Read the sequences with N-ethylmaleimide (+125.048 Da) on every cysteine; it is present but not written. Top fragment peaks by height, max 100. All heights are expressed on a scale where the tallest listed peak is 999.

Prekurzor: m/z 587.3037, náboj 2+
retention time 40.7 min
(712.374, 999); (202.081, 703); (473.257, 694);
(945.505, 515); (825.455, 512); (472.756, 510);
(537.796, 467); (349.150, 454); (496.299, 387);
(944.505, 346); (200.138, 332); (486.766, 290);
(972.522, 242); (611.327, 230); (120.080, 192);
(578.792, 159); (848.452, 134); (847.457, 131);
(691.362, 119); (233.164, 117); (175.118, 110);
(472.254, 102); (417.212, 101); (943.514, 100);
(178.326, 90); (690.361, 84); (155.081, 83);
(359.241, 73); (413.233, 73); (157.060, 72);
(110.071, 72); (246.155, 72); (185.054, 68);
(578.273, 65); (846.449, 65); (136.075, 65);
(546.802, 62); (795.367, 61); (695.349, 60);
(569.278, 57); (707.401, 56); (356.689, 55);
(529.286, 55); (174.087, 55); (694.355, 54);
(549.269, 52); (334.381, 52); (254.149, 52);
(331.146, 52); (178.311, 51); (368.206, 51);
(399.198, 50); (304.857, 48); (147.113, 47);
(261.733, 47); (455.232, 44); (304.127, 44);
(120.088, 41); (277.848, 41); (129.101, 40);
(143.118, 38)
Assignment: SNFITDHLAR
ID confidence: 0.99
Could also be: none found
Modified residues: none | Mass error: -0.8 ppm | Intensity explained: 48% | Backbone bonds with an ion: 8 of 9 | Measured neutral mass: 1172.593 Da | Specificity: one end was not made by the enzyme
Explained peaks: 110.071 immonium H; 120.080 immonium F; 174.087 a_2; 175.118 y_1; 185.054 b_2-NH3; 202.081 b_2; 246.155 y_2; 349.150 b_3; 356.689 y_6++; 359.241 y_3; 413.233 y_7++; 486.766 y_8++; 496.299 y_4; 578.792 parent-NH3++; 611.327 y_5; 694.355 y_6-H2O; 695.349 y_6-NH3; 712.374 y_6; 825.455 y_7; 972.522 y_8

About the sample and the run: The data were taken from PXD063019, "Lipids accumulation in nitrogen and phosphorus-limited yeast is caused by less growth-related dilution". The study's record names Yarrowia lipolytica and Rhodotorula toruloides. Enzyme used for proteolysis: trypsin. MS2 fragmentation method: HCD.